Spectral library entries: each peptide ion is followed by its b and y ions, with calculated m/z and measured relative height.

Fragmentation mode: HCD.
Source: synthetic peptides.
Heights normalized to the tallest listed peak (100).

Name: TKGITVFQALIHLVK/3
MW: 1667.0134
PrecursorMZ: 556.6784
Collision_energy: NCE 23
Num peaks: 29
147.113 14 y1
230.150 24 b2
246.181 3 y2
359.265 2 y3
361.750 3 y6^2+
374.224 2 b7^2+
397.268 9 y7^2+
400.255 2 b4
438.253 11 b8^2+
461.298 3 y8^2+
473.771 8 b9^2+
496.324 10 y4
501.303 2 b5
530.313 3 b10^2+
534.832 8 y9^2+
584.366 2 y10^2+
600.372 20 b6
609.408 18 y5
634.890 15 y11^2+
655.385 3 b12^2+
711.927 10 b13^2+
719.943 100 y13^2+
722.492 14 y6
747.440 7 b7
761.461 12 b14^2+
793.529 24 y7
875.499 2 b8
921.588 9 y8
946.536 7 b9

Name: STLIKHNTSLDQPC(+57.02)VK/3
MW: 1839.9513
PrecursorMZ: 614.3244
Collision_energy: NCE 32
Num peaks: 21
147.113 43 y1
189.087 43 b2
246.181 10 y2
302.171 13 b3
448.253 20 b8^2+
491.769 14 b9^2+
503.265 100 y4
548.311 15 b10^2+
605.825 11 b11^2+
631.323 33 y5
649.812 39 y11^2+
669.854 15 b12^2+
713.859 37 y12^2+
746.350 77 y6
770.401 60 y13^2+
794.452 16 b7
826.943 50 y14^2+
859.434 40 y7
946.466 52 y8
1047.514 20 y9
1161.557 19 y10

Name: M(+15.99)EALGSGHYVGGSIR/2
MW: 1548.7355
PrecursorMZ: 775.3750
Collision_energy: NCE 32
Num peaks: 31
175.119 15 y1
277.085 59 b2
288.203 3 y2
348.122 79 b3
375.235 3 y3
432.257 6 y4
444.738 7 y8^2+
461.206 7 b4
473.249 4 y9^2+
489.278 45 y5
516.765 6 y10^2+
518.228 2 b5
545.275 24 y11^2+
588.346 33 y6
601.817 25 y12^2+
605.260 1 b6
637.336 41 y13^2+
662.281 2 b7
701.857 9 y14^2+
751.410 38 y7
799.340 8 b8
888.469 20 y8
945.490 33 y9
962.404 8 b9
1032.522 29 y10
1061.472 6 b10
1089.544 100 y11
1202.628 39 y12
1273.665 21 y13
1375.631 1 b14
1402.707 3 y14

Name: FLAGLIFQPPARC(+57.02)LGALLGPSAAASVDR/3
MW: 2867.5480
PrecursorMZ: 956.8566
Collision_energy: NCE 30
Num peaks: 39
175.119 27 y1
261.160 24 b2
290.146 1 y2
332.197 4 b3
389.214 24 y3
389.218 24 b4
437.225 7 y9^2+
465.736 1 y10^2+
476.246 3 y4
502.302 28 b5
547.283 6 y5
615.386 8 b6
618.321 7 y6
656.382 1 b12^2+
689.358 6 y7
762.455 4 b7
776.390 5 y8
792.940 1 b14^2+
856.969 3 b16^2+
857.457 5 y17^2+
873.442 32 y9
890.513 4 b8
930.464 54 y10
941.502 5 y19^2+
990.028 100 y20^2+
1043.548 17 y11
1054.057 16 y21^2+
1127.592 59 y22^2+
1156.632 6 y12
1184.134 35 y23^2+
1227.669 2 y13
1240.676 5 y24^2+
1240.678 5 b25^2+
1269.187 11 y25^2+
1284.691 4 y14
1304.705 19 y26^2+
1397.775 1 y15
1557.805 1 y16
1712.931 1 b16

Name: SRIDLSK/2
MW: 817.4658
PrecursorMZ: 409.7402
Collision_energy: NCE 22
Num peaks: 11
147.113 52 y1
234.145 29 y2
244.140 3 b2
336.687 3 b6^2+
347.229 65 y3
357.224 2 b3
462.256 3 y4
472.251 100 b4
575.340 9 y5
585.336 38 b5
672.367 63 b6

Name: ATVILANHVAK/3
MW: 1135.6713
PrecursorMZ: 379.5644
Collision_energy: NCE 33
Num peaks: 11
147.113 100 y1
173.092 28 b2
218.150 16 y2
317.218 21 y3
320.182 11 y6^2+
376.724 19 y7^2+
454.277 20 y4
568.320 20 y5
639.357 76 y6
752.441 59 y7
865.525 8 y8

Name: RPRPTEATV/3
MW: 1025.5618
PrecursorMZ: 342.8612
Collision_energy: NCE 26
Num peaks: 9
118.086 42 y1
219.134 6 y2
254.161 2 b2
304.685 7 b5^2+
369.206 88 b6^2+
404.725 97 b7^2+
410.262 3 b3
455.249 100 b8^2+
808.442 4 b7

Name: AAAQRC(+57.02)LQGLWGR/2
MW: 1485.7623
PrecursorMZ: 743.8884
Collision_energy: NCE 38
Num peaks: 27
143.081 69 b2
175.119 96 y1
214.119 26 b3
232.140 51 y2
342.177 12 b4
418.220 54 y3
450.229 5 b8^2+
478.740 15 b9^2+
498.278 33 b5
531.304 17 y4
573.303 13 y9^2+
588.325 71 y5
628.322 8 b11^2+
637.333 11 y10^2+
656.833 4 b12^2+
658.309 16 b6
672.851 12 y11^2+
708.370 6 y12^2+
716.384 58 y6
771.393 22 b7
829.468 44 y7
899.452 33 b8
956.473 54 b9
989.499 100 y8
1069.557 72 b10
1255.636 11 b11
1312.658 15 b12

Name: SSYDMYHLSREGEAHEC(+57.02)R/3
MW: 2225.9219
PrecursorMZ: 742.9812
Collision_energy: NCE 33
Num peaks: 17
175.071 21 b2
175.119 43 y1
301.129 11 y4^2+
335.150 34 y2
453.162 22 b4
464.192 7 y3
572.252 9 y9^2+
601.251 8 y4
615.768 33 y10^2+
672.310 76 y11^2+
685.296 6 b11^2+
740.839 100 y12^2+
822.371 80 y13^2+
858.352 10 y7
887.891 54 y14^2+
945.404 90 y15^2+
1026.936 48 y16^2+

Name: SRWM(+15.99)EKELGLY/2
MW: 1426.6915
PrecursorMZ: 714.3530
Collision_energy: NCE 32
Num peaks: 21
182.081 91 y1
244.140 49 b2
295.165 61 y2
352.187 13 y3
417.700 16 b6^2+
430.220 16 b3
465.271 9 y4
482.221 92 b7^2+
538.763 82 b8^2+
567.274 75 b9^2+
577.255 53 b4
594.313 7 y5
623.816 62 b10^2+
706.298 100 b5
722.408 9 y6
834.393 58 b6
963.435 82 b7
1076.519 36 b8
1133.541 51 b9
1184.566 4 y9
1246.625 5 b10

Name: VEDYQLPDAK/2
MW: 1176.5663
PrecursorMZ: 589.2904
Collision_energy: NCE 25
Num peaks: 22
147.113 3 y1
218.150 17 y2
229.118 71 b2
272.160 1 y5^2+
333.177 3 y3
336.190 1 y6^2+
344.145 31 b3
417.721 2 y7^2+
430.230 72 y4
475.235 1 y8^2+
507.209 5 b4
539.756 4 y9^2+
543.314 31 y5
635.267 8 b5
671.372 23 y6
748.351 10 b6
834.436 22 y7
845.404 1 b7
949.463 100 y8
960.431 1 b8
1031.468 1 b9
1078.505 20 y9

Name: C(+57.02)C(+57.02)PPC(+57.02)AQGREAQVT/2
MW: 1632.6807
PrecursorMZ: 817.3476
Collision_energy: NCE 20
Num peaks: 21
219.134 1 y2
321.069 21 b2
347.193 2 y3
418.121 3 b3
515.174 1 b4
644.255 2 b11^2+
657.317 100 y12^2+
675.205 1 b5
708.284 24 b12^2+
737.332 1 y13^2+
746.242 2 b6
757.818 40 b13^2+
760.395 5 y7
874.300 2 b7
888.453 2 y8
959.490 2 y9
1087.423 1 b9
1216.574 4 y11
1287.503 3 b11
1313.627 24 y12
1415.561 1 b12

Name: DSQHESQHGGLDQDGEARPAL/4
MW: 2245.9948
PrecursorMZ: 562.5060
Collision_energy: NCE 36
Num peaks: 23
132.102 72 y1
203.066 5 b2
203.139 3 y2
300.192 19 y3
357.201 3 y7^2+
431.181 2 b12^3+
456.293 16 y4
468.184 9 b4
475.192 9 b8^2+
503.702 13 b9^2+
527.330 100 y5
532.213 41 b10^2+
588.755 35 b11^2+
597.226 10 b5
646.269 79 b12^2+
656.373 31 y6
710.298 13 b13^2+
713.394 34 y7
767.811 8 b14^2+
796.322 7 b15^2+
812.317 6 b7
828.421 13 y8
949.376 2 b8